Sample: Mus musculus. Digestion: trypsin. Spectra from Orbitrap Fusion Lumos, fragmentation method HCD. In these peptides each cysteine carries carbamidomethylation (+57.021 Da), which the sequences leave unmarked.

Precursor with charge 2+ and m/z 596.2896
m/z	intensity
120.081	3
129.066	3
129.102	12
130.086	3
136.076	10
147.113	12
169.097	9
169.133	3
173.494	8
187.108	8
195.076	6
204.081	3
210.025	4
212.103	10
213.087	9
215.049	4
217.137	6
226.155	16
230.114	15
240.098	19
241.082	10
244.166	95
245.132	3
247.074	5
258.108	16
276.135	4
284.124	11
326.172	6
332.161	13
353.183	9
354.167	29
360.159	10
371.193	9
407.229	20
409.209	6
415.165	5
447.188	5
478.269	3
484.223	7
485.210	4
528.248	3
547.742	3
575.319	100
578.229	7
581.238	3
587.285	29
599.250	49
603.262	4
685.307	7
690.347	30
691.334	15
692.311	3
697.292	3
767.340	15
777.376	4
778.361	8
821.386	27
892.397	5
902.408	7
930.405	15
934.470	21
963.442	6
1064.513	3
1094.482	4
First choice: QELMDPAYPK
P(correct): 99%
Mass error: +0.4 ppm
Intensity explained: 81%
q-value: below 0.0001
Protein's organism: Mus musculus
Measured neutral mass: 1190.565 Da
Assignments: 575.319 (y5), 244.166 (y2), 599.250 (b5-H2O), 690.347 (y6), 587.285 (parent-H2O²⁺), 354.167 (b3-NH3), 821.386 (y7), 934.470 (y8), 407.229 (y3), 240.098 (b2-H2O), 226.155 (y2-H2O), 258.108 (b2), 767.340 (b7-H2O), 930.405 (b8-H2O), 230.114 (a2), 332.161 (int(PAY)), 129.102 (y1-H2O), 147.113 (y1), 284.124 (int(DPA)), 360.159 (int(LMD)), 241.082 (b2-NH3), 136.076 (Y immonium), 353.183 (b3-H2O), 169.097 (int(PA)), 371.193 (b3), 213.087 (int(DP)), 484.223 (b4-H2O), 217.137 (int(LM-CO)), 447.188 (int(DPAY)), 247.074 (int(MD)), 415.165 (int(MDPA)), 485.210 (b4-NH3), 697.292 (b6-NH3), 130.086 (y1-NH3), 245.132 (int(LM)), 478.269 (y4)